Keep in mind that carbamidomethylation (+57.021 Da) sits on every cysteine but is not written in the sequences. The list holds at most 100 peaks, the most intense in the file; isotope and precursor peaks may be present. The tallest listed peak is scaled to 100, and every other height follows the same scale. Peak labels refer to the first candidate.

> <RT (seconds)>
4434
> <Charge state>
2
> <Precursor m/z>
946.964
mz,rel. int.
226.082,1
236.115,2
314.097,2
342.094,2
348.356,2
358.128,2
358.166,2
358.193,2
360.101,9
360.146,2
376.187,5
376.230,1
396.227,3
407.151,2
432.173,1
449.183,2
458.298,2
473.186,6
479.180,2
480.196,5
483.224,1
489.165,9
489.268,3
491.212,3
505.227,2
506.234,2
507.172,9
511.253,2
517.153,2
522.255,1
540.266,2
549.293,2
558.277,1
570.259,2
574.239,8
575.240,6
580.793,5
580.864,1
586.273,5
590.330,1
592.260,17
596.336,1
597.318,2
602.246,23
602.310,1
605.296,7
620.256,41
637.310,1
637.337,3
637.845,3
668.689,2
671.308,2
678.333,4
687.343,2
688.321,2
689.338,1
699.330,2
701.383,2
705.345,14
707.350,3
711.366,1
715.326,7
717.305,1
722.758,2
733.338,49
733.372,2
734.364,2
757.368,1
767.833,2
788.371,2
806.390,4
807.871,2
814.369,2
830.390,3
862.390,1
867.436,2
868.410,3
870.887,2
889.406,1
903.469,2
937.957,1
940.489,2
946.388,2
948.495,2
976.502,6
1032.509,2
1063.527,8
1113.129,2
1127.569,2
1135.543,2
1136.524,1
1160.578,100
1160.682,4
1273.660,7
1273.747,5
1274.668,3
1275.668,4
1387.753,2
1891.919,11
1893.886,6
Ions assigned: 549.29 y5 | 678.33 y6 +E | 806.39 y7 +Q | 976.50 y9 +GL | 1063.53 y10 +S | 1160.58 y11 +P | 580.79 y11^2 | 1273.66 y12 +L | 637.34 y12^2 | 360.10 b3 +EDD | 507.17 b4 +F | 620.26 b5 +L | 733.34 b6 +L | 830.39 b7 +P | 358.19 y3-17 | 788.37 y7-18 | 342.09 b3-18 | 489.17 b4-18 | 602.25 b5-18 | 715.33 b6-18 | 479.18 a4 | 592.26 a5 | 705.35 a6 | 937.96 precursor-18^2 | 376.19 internal DFL | 432.17 internal QESS | 489.27 internal DFLL | 491.21 internal DDFL | 637.85 y12^2 iso1 | 1274.67 y12 iso1 | 1275.67 y12 iso2
Match: EDDFLLPSGLQESSVEK [0.99]
Mods: none
Matched intensity: 68%
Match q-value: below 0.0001
Neutral mass: 1891.913 Da
Order taken from the database: E1-D3, G9-L10, S13-K17

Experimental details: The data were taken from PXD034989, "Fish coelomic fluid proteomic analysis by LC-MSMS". Digestion of the proteins employed trypsin. Mass spectrometer: timsTOF Pro.